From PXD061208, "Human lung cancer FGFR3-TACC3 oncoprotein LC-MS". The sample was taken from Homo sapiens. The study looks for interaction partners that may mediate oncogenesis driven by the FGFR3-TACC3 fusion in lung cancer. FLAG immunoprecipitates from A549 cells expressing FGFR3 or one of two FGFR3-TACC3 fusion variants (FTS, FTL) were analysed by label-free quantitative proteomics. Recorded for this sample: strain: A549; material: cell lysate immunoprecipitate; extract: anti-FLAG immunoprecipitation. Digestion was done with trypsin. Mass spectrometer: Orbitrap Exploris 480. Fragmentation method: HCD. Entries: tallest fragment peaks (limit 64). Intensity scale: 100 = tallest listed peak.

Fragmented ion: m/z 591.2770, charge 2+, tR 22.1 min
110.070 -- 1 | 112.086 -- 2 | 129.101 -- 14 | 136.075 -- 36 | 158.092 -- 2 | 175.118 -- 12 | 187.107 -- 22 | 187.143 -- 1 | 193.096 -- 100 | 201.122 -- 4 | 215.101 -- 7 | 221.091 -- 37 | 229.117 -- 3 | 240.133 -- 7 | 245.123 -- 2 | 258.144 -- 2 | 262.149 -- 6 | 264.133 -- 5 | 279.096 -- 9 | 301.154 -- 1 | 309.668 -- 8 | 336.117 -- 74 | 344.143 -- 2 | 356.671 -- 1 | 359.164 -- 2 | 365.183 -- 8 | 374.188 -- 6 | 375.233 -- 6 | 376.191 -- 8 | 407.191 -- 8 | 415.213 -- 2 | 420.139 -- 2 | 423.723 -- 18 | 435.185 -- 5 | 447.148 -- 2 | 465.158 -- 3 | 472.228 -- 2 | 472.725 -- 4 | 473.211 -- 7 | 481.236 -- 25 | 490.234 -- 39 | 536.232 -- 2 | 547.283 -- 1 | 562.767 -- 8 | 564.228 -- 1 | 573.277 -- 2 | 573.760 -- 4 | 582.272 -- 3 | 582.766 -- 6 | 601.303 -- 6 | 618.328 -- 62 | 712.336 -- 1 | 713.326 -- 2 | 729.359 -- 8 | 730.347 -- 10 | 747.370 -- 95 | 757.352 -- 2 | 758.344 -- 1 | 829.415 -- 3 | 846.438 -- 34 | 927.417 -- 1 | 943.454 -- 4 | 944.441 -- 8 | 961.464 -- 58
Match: GYDVEKNNSR (prob. 0.99)
Calculated monoisotopic mass: 1180.5473 Da; Intensity explained: 94%; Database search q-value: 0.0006; Peptide ends: one end was not made by the enzyme; Residues the ladder does not order: none
Fragment matches:
112.086 imm(R-NH3)
136.075 imm(Y)
158.092 y1-NH3
175.118 y1
187.107 int DV-CO
193.096 a2
201.122 int VE-CO
215.101 int DV
221.091 b2
229.117 int VE
240.133 int EK-H2O
245.123 y2-NH3
258.144 int EK
262.149 y2
279.096 int YD
301.154 y5-NH3²⁺
309.668 y5²⁺
336.117 b3
344.143 int DVE
359.164 y3-NH3
365.183 y6-H2O²⁺
374.188 y6²⁺
376.191 y3
407.191 a4
415.213 y7-NH3²⁺
423.723 y7²⁺
435.185 b4
472.228 y4-H2O
472.725 y8-NH3²⁺
473.211 y4-NH3
481.236 y8²⁺
490.234 y4
536.232 a5
562.767 y9²⁺
564.228 b5
582.272 p-H2O²⁺
582.766 p-NH3²⁺
601.303 y5-NH3
618.328 y5
729.359 y6-H2O
730.347 y6-NH3
747.370 y6
829.415 y7-NH3
846.438 y7
943.454 y8-H2O
944.441 y8-NH3
961.464 y8